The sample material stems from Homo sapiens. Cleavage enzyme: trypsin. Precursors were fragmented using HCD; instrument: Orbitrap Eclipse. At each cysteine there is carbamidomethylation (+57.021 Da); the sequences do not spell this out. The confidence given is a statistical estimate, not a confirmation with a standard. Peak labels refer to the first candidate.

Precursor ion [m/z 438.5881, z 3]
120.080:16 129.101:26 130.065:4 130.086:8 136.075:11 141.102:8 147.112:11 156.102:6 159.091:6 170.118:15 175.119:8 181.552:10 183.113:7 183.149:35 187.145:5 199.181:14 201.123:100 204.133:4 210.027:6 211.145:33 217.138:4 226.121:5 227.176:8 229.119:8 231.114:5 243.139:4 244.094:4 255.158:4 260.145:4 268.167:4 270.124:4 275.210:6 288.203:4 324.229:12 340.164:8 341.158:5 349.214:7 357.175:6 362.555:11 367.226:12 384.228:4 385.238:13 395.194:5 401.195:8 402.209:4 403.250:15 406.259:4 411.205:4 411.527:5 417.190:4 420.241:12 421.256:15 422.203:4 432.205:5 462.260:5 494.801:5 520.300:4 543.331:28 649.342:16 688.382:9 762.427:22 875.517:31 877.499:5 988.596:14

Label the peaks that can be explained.
ion	m/z
y1+ +K	147.112
y2+ +K	275.210
y3+ +M	406.259
y4+ +N	520.300
y5+ +E	649.342
y6+ +I	762.427
y7+ +L	875.517
y8+ +L	988.596
y8++	494.801
y9++ +P	543.331
y9+++	362.555
b2+ +DL	229.119
y1-NH3+	130.086
b4-H2O+	421.256
a2+	201.123
internal-LPL	324.229

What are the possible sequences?
DLPLLIENMKK
Conf.: 0.99
Also possible: -